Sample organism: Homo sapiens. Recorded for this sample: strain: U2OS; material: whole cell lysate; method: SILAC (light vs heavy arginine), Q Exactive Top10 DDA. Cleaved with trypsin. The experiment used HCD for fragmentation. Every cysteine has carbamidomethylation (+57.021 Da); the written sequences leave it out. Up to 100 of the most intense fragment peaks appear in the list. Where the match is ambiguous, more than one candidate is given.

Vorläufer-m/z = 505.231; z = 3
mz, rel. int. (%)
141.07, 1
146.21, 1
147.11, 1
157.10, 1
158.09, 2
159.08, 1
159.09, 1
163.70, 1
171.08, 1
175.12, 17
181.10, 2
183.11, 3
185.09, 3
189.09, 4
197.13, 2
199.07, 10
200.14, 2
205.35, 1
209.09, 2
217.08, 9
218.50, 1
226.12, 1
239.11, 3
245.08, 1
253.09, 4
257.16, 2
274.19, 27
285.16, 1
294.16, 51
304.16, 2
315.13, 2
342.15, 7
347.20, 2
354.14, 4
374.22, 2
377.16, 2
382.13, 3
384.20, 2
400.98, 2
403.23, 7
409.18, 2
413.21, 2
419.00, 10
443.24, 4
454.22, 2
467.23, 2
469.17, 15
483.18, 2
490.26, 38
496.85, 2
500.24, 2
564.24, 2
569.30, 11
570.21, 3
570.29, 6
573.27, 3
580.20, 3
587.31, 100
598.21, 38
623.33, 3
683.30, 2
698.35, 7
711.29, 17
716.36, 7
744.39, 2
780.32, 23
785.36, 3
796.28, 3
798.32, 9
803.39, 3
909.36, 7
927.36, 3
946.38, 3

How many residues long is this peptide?
13 residues long.

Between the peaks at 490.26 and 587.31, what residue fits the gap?
Gap of 97.05 observed, consistent with residue mass 97.05 for proline (P).

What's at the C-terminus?
Arginine (R)

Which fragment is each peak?
y1 +R 175.12
y2 +V 274.19
y3 +E 403.23
y4 +S 490.26
y5 +P 587.31
y5(2+) 294.16
y6 +E 716.36
y7 +S 803.39
b2 +DT 217.08
b3 +H 354.14
b4 +D 469.17
b5 +Q[Deamidated] 598.21
b6 +L 711.29
b7 +S 798.32
b8 +E 927.36
y1-NH3 158.09
y2-NH3 257.16
y5-H2O 569.30
y5-NH3 570.29
y5-H2O(2+) 285.16
y6-H2O 698.35
b2-H2O 199.07
b5-H2O 580.20
b7-H2O 780.32
b8-H2O 909.36
a2 189.09
a5 570.21
int. PS-CO 157.10
int. PS 185.09
int. TH 239.11
int. DQ[Deamidated] 245.08
int. HD 253.09
int. HDQ[Deamidated] 382.13
int. THDQ[Deamidated] 483.18

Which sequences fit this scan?
DTHDQ[Deamidated]LSEPSEVR
Chance of being right: 99%

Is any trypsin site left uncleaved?
Zero missed sites.